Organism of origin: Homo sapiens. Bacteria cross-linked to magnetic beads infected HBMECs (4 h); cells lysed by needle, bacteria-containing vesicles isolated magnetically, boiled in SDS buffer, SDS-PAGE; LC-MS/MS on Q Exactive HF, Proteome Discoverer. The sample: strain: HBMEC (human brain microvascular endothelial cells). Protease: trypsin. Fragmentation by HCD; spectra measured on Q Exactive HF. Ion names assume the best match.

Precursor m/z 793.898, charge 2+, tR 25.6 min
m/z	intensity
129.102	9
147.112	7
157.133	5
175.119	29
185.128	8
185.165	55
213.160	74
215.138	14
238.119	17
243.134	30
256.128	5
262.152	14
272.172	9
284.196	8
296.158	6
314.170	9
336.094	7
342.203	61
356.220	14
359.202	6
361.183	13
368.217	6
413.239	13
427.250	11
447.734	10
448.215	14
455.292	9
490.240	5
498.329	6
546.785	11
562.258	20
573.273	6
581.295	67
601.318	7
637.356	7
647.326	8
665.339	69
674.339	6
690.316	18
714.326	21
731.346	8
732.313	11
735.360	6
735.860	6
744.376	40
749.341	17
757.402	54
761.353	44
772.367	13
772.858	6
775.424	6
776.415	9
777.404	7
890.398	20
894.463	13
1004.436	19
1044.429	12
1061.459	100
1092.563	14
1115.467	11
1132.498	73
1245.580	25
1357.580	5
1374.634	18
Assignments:
| m/z | ion |
|---|---|
| 175.119 | y1 +R |
| 361.183 | y3 +GE |
| 448.215 | y4 +S |
| 562.258 | y5 +N |
| 690.316 | y6 +Q |
| 761.353 | y7 +A |
| 890.398 | y8 +E |
| 1004.436 | y9 +N |
| 1061.459 | y10 +G |
| 1132.498 | y11 +A |
| 1245.580 | y12 +L |
| 1374.634 | y13 +E |
| 213.160 | b2 +VL |
| 342.203 | b3 +E |
| 1044.429 | y10-NH3 |
| 1115.467 | y11-NH3 |
| 735.360 | y14-H2O++ |
| 185.165 | a2 |
| 157.133 | int. LA-CO |
| 185.128 | int. LA |
| 215.138 | int. LE-CO |
| 243.134 | int. LE |
| 314.170 | int. ELA |
| 356.220 | int. LEL |
| 735.860 | y14-H2O++ M+1 |
Ranking:
* VLELAGNEAQNSGER | 99%
PTMs: none; Molecular formula: C64H107N21O26; Monoisotopic mass: 1585.7696 Da; Share of listed intensity explained: 56%; Cleavages seen: 12 of 14; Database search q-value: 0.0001; Protein: Histone H2A-Bbd type 2/3 (H2AB2, P0C5Z0); Protein positions: 67-81; Taxon: Homo sapiens; Stretches of unproven order: V1-L2, G13-E14